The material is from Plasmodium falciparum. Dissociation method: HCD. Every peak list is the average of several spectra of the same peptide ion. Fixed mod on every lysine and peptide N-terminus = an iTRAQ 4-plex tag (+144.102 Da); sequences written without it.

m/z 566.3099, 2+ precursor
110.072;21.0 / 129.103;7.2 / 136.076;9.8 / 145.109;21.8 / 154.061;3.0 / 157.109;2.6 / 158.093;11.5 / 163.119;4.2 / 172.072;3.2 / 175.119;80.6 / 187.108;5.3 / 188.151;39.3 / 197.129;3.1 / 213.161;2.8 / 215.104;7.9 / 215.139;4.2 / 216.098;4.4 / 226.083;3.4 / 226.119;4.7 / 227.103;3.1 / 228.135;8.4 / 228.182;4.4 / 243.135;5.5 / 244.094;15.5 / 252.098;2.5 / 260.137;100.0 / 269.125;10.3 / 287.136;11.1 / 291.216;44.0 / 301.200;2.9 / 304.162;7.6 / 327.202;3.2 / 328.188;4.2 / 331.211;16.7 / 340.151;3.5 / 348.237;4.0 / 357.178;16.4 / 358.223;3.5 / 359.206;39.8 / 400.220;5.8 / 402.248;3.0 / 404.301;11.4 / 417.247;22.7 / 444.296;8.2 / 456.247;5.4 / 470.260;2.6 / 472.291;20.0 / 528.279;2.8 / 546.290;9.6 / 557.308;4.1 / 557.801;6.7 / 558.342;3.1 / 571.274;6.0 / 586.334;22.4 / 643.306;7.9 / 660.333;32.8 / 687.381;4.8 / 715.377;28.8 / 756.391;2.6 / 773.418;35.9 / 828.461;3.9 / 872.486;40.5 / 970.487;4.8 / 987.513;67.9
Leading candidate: DVLNEIER - 99%
Modifications: only the fixed ones
Elemental formula: C45[13C]3H82N13[15N]O17
Backbone bonds with an ion: 7 of 7
Order not shown by the fragments: none
Fragment ions: [(145.11, "cleaved tag"), (157.11, "y1-H2O"), (158.09, "y1-NH3"), (175.12, "y1"), (213.16, "VL internal"), (215.14, "EI-CO internal"), (216.10, "NE-CO internal"), (226.08, "NE-H2O internal"), (228.14, "LN internal"), (243.14, "EI internal"), (244.09, "NE internal"), (260.14, "b1"), (287.14, "y2-NH3"), (304.16, "y2"), (327.20, "VLN internal"), (331.21, "a2"), (357.18, "LNE internal"), (359.21, "b2"), (400.22, "y3-NH3"), (417.25, "y3"), (444.30, "a3"), (456.25, "VLNE internal"), (470.26, "LNEI internal"), (472.29, "b3"), (528.28, "y4-H2O"), (546.29, "y4"), (557.31, "p-H2O 2+"), (557.80, "p-NH3 2+"), (558.34, "a4"), (586.33, "b4"), (643.31, "y5-NH3"), (660.33, "y5"), (687.38, "a5"), (715.38, "b5"), (756.39, "y6-NH3"), (773.42, "y6"), (828.46, "b6"), (872.49, "y7")]